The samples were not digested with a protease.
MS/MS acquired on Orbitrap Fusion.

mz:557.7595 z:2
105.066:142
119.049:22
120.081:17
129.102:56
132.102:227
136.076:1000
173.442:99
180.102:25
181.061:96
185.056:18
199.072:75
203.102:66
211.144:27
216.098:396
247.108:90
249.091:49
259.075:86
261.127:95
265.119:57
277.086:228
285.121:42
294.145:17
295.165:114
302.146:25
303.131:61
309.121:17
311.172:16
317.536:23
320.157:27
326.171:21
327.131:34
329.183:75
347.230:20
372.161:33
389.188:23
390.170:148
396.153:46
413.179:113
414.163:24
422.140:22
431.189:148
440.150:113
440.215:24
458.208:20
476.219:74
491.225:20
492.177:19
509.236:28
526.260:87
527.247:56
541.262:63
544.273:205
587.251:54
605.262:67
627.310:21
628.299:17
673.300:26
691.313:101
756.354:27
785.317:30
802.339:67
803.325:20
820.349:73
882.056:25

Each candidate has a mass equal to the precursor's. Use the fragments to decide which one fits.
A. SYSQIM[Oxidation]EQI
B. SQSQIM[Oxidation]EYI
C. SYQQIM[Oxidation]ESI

B (SQSQIM[Oxidation]EYI).

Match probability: 99%
Annotation: 132.10 is y1, 136.08 is Y immonium, 199.07 is b2-NH3, 216.10 is b2, 249.09 is int(M[Oxidation]E-CO), 259.08 is int(M[Oxidation]E-H2O), 261.13 is int(IM[Oxidation]), 277.09 is int(M[Oxidation]E), 285.12 is b3-H2O, 295.17 is y2, 303.13 is b3, 311.17 is int(SQI-H2O), 329.18 is int(SQI), 372.16 is int(IM[Oxidation]E-H2O), 389.19 is int(QIM[Oxidation]), 390.17 is int(IM[Oxidation]E), 413.18 is b4-H2O, 414.16 is b4-NH3, 422.14 is int(M[Oxidation]EY-H2O), 431.19 is b4, 440.15 is int(M[Oxidation]EY), 476.22 is int(SQIM[Oxidation]), 526.26 is b5-H2O, 527.25 is b5-NH3, 544.27 is b5, 627.31 is b6-CH4SO, 673.30 is b6-H2O, 691.31 is b6, 756.35 is b7-CH4SO, 802.34 is b7-H2O, 803.33 is b7-NH3, 820.35 is b7